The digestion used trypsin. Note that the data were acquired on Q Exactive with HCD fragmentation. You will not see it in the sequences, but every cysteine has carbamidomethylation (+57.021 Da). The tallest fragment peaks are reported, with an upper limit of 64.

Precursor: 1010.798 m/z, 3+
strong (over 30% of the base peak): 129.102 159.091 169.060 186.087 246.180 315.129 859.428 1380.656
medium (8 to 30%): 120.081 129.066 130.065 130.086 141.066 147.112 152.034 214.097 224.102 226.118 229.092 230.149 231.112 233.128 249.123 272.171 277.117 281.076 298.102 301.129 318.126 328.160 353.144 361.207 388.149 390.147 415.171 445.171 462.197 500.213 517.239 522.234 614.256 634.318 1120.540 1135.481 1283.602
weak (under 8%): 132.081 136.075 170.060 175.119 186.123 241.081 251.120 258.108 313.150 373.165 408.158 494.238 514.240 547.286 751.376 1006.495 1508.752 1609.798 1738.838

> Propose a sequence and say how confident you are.
GQEFMWWNNVETKPYGGFPQSWDVK (99%)

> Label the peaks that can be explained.
m/z 186.087: b2
m/z 1380.656: y12
m/z 129.102: y1-H2O
m/z 169.060: b2-NH3
m/z 159.091: immonium W
m/z 859.428: y7
m/z 315.129: b3
m/z 246.180: y2
m/z 614.256: internal PQSWD
m/z 298.102: b3-NH3
m/z 634.318: y5
m/z 120.081: immonium F
m/z 1120.540: y10
m/z 147.112: y1
m/z 249.123: internal EF-CO
m/z 226.118: internal PQ
m/z 277.117: internal EF
m/z 328.160: internal NNV
m/z 230.149: internal TK
m/z 229.092: internal NN
m/z 301.129: internal WN
m/z 445.171: b4-NH3
m/z 462.197: b4
m/z 415.171: internal WNN
m/z 318.126: internal MW
m/z 130.086: y1-NH3
m/z 522.234: internal PYGGF
m/z 361.207: y3
m/z 390.147: internal EFM-H2O
m/z 1283.602: y11
m/z 1508.752: y13
m/z 514.240: internal WNNV
m/z 1006.495: y8
m/z 547.286: y4
m/z 373.165: internal WW
m/z 408.158: internal EFM
m/z 1738.838: y15
m/z 258.108: internal QE
m/z 313.150: internal PQS
m/z 136.075: immonium Y
m/z 1609.798: y14

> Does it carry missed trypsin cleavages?
Count: 0.